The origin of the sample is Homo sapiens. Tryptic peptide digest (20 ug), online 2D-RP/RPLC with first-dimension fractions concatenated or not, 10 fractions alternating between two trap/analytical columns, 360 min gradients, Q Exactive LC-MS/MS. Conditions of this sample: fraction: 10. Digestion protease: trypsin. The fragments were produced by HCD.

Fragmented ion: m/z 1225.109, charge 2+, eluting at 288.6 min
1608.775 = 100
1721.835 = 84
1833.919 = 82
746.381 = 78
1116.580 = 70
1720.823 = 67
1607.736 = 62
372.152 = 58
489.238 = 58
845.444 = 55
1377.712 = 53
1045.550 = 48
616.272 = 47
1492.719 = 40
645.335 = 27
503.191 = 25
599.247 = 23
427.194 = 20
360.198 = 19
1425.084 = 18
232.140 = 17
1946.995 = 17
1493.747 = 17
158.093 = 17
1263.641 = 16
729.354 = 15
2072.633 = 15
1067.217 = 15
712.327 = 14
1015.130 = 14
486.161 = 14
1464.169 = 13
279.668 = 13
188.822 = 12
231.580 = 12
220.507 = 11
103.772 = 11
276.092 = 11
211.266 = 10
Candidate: NAADMILLDDNFASIVTGVEQGR
Conf.: almost certain, 99%
PTMs: none
Chemical formula: C104H169N29O37S
Backbone bonds with an ion: 16 of 22
From protein: Potassium-transporting ATPase alpha chain 1 (ATP4A, P20648)
Protein positions: 755-777
Measured neutral mass: 2448.203 Da
Residues the ladder does not order: N1-D4, S14-I15, G18-V19, G22-R23
Peaks accounted for: 1721.84 is y16 13C; 1833.92 is y17; 746.38 is y7; 1116.58 is y11; 1720.82 is y16; 1607.74 is y15; 372.15 is b4; 489.24 is y4; 845.44 is y8; 1377.71 is y13; 1045.55 is y10; 616.27 is b6; 1492.72 is y14; 645.34 is y6; 503.19 is b5; 599.25 is b6-NH3; 360.20 is y3; 232.14 is y2; 1947.00 is y18; 158.09 is a2; 1263.64 is y12; 729.35 is b7; 712.33 is b7-NH3; 486.16 is b5-NH3